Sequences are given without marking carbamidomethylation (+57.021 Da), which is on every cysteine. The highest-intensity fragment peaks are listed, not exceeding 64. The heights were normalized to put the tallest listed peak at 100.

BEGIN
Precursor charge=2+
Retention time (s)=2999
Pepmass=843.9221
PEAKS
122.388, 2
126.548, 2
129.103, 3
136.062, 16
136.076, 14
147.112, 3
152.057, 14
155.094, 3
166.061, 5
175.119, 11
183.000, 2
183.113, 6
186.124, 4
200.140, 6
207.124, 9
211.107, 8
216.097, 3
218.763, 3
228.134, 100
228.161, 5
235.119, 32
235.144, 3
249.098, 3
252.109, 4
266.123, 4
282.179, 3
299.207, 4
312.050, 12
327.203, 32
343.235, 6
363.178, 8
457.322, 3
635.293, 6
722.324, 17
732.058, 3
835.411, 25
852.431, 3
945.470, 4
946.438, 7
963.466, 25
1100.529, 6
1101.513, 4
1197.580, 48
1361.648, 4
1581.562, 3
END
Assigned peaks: 175.12: y1 | 635.29: y6 | 722.32: y7 | 835.41: y8 | 963.47: y9 | 1100.53: y10 | 1197.58: y11 | 228.13: b2 | 327.20: b3 | 852.43: b7 | 946.44: y9-17 | 211.11: b2-17 | 200.14: a2 | 299.21: a3 | 207.12: int. PH-28 | 216.10: int. SQ | 235.12: int. PH | 266.12: int. HQ | 363.18: int. PHQ | 136.08: Imm-Y
Putative peptide: LNVYPHQLSGGMSQR
Match confidence: 99%
PTMs: none | Elemental formula: C72H115N23O22S | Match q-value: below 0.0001 | Organism: Proteus mirabilis | Measured neutral mass: 1685.830 Da

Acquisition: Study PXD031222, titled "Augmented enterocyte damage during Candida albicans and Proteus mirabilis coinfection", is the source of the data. Species listed for the study: Candida albicans and Proteus mirabilis HI4320. Conditions of this sample: strain: HI4320; medium: KBM cell culture medium; treatment: none (unconditioned medium); time: 5 h. The protein sample was treated with trypsin for digestion. Which instrument? Q Exactive HF.